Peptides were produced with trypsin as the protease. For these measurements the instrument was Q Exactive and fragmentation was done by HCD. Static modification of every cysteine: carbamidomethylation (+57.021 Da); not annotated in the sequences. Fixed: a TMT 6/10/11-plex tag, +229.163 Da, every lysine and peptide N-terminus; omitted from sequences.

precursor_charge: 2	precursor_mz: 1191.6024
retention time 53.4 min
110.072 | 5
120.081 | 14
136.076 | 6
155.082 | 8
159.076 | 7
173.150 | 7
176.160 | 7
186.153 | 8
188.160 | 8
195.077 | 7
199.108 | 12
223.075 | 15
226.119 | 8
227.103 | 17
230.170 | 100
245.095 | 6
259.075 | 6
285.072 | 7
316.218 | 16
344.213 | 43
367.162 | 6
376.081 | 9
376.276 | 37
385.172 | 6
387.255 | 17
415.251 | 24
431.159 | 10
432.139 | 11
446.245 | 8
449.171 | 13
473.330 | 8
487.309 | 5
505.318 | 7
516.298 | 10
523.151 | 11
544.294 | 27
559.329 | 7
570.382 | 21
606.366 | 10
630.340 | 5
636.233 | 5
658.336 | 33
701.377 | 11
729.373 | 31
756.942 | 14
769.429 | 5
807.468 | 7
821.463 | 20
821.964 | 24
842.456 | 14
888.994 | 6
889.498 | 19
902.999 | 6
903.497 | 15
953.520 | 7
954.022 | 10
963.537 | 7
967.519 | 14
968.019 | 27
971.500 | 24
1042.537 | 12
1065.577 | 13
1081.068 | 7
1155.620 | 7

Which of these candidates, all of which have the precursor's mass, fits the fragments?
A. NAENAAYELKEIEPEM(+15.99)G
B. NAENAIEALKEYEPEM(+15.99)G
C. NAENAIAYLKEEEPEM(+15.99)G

Answer: B

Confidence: very strong
Explained peaks: 136.08 = Imm-Y | 159.08 = y2-CH4SO+ | 223.08 = y2+ | 230.17 = whole tag | 316.22 = a1+ | 344.21 = b1+ | 385.17 = y4-CH4SO+ | 387.26 = a2+ | 415.25 = b2+ | 431.16 = y4-H2O+ | 449.17 = y4+ | 516.30 = a3+ | 544.29 = b3+ | 630.34 = a4+ | 658.34 = b4+ | 701.38 = a5+ | 729.37 = b5+ | 756.94 = b10++ | 821.46 = b11++ | 821.96 = b11++ isotope | 842.46 = b6+ | 903.00 = b12++ | 967.52 = b13++ | 968.02 = b13++ isotope | 971.50 = b7+ | 1042.54 = b8+ | 1155.62 = b9+